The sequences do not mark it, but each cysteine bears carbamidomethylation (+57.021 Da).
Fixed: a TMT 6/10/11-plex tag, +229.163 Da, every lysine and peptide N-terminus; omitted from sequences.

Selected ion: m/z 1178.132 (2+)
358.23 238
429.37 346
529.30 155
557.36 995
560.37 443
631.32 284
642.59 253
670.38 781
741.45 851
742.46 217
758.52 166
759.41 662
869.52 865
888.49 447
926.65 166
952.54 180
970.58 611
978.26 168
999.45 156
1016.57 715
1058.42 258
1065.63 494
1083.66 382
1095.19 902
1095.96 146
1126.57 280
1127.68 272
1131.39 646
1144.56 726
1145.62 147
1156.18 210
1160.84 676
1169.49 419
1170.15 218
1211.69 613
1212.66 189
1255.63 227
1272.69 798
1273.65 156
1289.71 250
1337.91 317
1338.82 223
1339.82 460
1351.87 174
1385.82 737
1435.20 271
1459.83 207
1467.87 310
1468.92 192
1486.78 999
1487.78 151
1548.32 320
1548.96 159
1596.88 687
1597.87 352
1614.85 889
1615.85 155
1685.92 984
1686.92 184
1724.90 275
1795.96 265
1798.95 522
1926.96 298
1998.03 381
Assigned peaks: y5 at 560.37; y6 at 631.32; y7 at 759.41; y8 at 888.49; y9 at 1016.57; y10 at 1144.56; y11 at 1272.69; y12 at 1385.82; y13 at 1486.78; y14 at 1614.85; y15 at 1685.92; y16 at 1798.95; y17 at 1926.96; y18 at 1998.03; b1 at 358.23; b2 at 429.37; b3 at 557.36; b4 at 670.38; b5 at 741.45; b6 at 869.52; b7 at 970.58; b8 at 1083.66; b9 at 1211.69; b10 at 1339.82; b11 at 1467.87; b12 at 1596.88; b13 at 1724.90; b14 at 1795.96; y10-18 at 1126.57; y11-17 at 1255.63; b7-18 at 952.54; b8-18 at 1065.63; a3 at 529.30; y18^2+ or y9-17 at 999.45; p-18^2+ at 1169.49; b5 13C at 742.46; y10 13C at 1145.62; b9 13C at 1212.66; y11 13C at 1273.65; b11 13C at 1468.92; y13 13C at 1487.78; b12 13C at 1597.87; y14 13C at 1615.85; y15 13C at 1686.92
Peptide: QAQLAQTLQQQEQASQGLR (prob. 99%)
Mods: only the fixed ones
Elemental formula: C95[13C]4H168N31[15N]O34
Monoisotopic mass: 2354.2505 Da
Explained intensity: 77%
Protein match: Nuclear mitotic apparatus protein 1 (NUMA1, Q14980)
Protein's organism: Homo sapiens
Neutral mass: 2354.249 Da
Stretches of unproven order: S15-R19

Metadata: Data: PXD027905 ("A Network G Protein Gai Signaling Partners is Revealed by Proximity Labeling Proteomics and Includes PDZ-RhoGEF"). Organism(s): Homo sapiens. Enzyme: trypsin. Mass spectrometer Orbitrap Fusion, fragmentation CID. Low-resolution MS/MS; allow 0.5 m/z on fragment masses.